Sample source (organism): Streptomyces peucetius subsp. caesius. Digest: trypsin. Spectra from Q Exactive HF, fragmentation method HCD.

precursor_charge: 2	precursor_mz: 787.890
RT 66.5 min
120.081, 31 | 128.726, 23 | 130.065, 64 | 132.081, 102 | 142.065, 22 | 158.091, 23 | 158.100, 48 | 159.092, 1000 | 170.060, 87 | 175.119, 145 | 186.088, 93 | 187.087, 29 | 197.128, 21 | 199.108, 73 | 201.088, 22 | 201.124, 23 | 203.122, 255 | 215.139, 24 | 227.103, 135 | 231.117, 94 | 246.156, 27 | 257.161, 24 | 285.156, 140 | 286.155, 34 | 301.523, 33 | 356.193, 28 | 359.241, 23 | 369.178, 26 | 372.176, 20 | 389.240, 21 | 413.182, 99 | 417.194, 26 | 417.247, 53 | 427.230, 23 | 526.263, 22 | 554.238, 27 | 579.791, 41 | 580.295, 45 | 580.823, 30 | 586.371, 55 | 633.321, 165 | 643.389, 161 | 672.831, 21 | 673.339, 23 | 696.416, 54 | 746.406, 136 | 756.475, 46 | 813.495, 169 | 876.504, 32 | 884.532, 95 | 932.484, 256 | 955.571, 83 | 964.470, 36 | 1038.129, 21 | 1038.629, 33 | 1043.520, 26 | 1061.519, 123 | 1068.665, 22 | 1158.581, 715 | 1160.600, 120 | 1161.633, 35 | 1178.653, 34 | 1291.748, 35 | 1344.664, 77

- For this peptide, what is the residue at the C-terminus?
  Arginine (R)

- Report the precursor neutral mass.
  Subtract 1.00728 from the m/z and multiply the result by 2: 1573.765 Da.

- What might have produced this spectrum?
  1. MVWPEWLSELER (confidence 0.99)

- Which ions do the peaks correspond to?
  y1-17	158.091
imm W	159.092
y1	175.119
int(PE-28)	199.108
int(LS)	201.124
a2	203.122
int(PE)	227.103
b2	231.117
y2-18	286.155
int(ELE)	372.176
int(WPE)	413.182
b3	417.194
y3	417.247
int(PEWL)	526.263
y9^2	579.791
y9^2+i	580.295
y5	633.321
y10^2	672.831
y6	746.406
y7	932.484
y8-18	1043.520
y8	1061.519
y9	1158.581
y10	1344.664

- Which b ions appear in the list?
  b2 and b3.

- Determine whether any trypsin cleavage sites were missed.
  Missed cleavages: none.

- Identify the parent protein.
  DUF6421 family protein (OGH68_04270, A0ABY6I411), residues 147 to 158.

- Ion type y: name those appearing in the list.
  y1, y3, y5, y6, y7, y8, y9 and y10.